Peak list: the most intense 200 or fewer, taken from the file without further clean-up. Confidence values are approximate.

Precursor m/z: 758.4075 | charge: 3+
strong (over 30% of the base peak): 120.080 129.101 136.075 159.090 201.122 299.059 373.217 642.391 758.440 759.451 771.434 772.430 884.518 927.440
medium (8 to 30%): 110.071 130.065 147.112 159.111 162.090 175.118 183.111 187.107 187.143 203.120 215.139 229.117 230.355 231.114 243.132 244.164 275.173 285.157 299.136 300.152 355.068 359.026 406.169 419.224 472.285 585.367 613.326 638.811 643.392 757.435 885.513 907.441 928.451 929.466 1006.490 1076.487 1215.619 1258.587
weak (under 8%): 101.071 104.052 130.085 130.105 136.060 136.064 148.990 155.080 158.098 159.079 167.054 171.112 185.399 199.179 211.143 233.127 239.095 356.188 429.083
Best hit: YNQINKDAEVTLIEGLVPTR, probability 99%
Calculated mass: 2272.2063 Da | Error: -2.5 ppm | Matched intensity: 37% | Bond coverage: 10 of 19 | Protein: Phosphate acetyltransferase (pta, Q9KT08) | Protein positions: 94-113 | Precursor neutral mass: 2272.201 Da | Residues the ladder does not order: Y1-Q3, I4-E9, V10-T11, P18-T19
Assignments: 175.118 = y1 +R, 373.217 = y3 +PT, 472.285 = y4 +V, 585.367 = y5 +L, 642.391 = y6 +G, 771.434 = y7 +E, 884.518 = y8 +I, 406.169 = b3 +YNQ, 1076.487 = b9, 638.811 = b11²⁺ +VT, 356.188 = y3-NH3, 1258.587 = b11-H2O, 300.152 = internal-AEV, 101.071 = Imm-Q, 136.075 = Imm-Y, 643.392 = y6+i, 772.430 = y7+i, 885.513 = y8+i

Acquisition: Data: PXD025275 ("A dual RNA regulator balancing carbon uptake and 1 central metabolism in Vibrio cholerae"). Taxonomy: Vibrio cholerae O1 biovar El Tor str. N16961. enzyme=trypsin. Fragmentation: HCD; instrument: Q Exactive Plus.